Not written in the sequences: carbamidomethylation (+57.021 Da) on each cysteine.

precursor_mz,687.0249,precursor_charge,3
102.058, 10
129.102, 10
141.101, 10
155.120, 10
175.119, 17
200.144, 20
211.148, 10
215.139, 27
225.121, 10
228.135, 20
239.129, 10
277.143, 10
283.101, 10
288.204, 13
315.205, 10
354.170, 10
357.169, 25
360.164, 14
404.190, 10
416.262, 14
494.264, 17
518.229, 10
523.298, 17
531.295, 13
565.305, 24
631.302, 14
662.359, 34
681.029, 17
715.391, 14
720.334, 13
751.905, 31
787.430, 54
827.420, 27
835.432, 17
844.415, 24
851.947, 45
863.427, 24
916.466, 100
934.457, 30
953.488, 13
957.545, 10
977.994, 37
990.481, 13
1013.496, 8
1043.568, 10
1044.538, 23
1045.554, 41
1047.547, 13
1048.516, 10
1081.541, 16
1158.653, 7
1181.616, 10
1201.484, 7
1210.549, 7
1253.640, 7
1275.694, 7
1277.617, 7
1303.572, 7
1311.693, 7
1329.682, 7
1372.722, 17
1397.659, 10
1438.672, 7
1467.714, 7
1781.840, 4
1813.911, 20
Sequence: NLEEAGLREIANSPAGVYR 0.99
Modified residues: none; Molecular formula: C88H143N27O30; Calculated mass: 2058.0494 Da; Error: +1.7 ppm; Share of listed intensity explained: 40%; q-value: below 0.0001; Residues the ladder does not order: N1-L2, G6-E9, N12-S13, G16-Y18
Ions assigned: 175.119: y1; 228.135: b2; 239.129: y4-NH3++; 494.264: y4; 565.305: y5; 662.359: y6; 681.029: parent-H2O+++; 751.905: y14++; 787.430: y15++; 851.947: y16++; 863.427: y8; 916.466: y17++; 934.457: y9; 1047.547: y10; 1813.911: y17-H2O

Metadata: The biological source of the sample is Cyprinus carpio. Experimental condition: material: skin mucus; treatment: non-exposed control; group: non-exposed control. The proteins were cleaved with trypsin. The experiment used TripleTOF 5600 as its mass spectrometer.